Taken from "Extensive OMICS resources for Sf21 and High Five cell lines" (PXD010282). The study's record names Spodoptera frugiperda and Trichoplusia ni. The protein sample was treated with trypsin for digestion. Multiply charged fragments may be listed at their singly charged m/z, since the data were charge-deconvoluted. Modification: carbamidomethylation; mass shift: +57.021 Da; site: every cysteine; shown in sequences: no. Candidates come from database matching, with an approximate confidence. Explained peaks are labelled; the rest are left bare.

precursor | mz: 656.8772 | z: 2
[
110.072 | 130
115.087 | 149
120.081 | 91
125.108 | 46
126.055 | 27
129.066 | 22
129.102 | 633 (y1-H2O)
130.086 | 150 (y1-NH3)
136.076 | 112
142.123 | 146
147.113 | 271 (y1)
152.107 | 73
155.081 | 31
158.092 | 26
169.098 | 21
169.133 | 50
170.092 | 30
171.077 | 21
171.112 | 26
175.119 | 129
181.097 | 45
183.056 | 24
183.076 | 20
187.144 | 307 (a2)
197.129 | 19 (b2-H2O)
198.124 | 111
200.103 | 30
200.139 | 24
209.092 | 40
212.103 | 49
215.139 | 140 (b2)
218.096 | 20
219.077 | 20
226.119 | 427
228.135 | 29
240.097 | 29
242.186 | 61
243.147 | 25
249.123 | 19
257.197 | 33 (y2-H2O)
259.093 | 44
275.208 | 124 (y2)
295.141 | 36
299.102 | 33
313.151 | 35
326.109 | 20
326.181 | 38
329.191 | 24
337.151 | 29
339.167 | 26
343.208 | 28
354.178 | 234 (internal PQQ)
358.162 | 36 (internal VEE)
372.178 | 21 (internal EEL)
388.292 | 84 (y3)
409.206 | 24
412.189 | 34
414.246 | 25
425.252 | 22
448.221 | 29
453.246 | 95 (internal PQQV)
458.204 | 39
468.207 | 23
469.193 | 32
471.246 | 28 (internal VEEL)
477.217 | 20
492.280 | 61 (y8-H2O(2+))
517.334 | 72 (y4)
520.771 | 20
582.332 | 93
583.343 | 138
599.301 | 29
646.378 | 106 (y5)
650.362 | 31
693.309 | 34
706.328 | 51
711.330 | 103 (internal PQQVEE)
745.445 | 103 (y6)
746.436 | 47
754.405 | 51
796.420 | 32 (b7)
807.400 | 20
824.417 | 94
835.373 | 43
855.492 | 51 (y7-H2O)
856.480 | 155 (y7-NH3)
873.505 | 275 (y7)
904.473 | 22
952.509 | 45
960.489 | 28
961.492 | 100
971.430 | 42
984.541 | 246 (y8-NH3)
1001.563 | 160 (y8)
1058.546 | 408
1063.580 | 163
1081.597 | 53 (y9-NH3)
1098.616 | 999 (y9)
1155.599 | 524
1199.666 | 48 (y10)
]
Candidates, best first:
#1 LTPQQVEELKK 99%
Modified residues: none | Molecular formula: C58H101N15O19 | Precursor mass error: +0.0 ppm | Matched intensity: 50% | Bond coverage: 10 of 10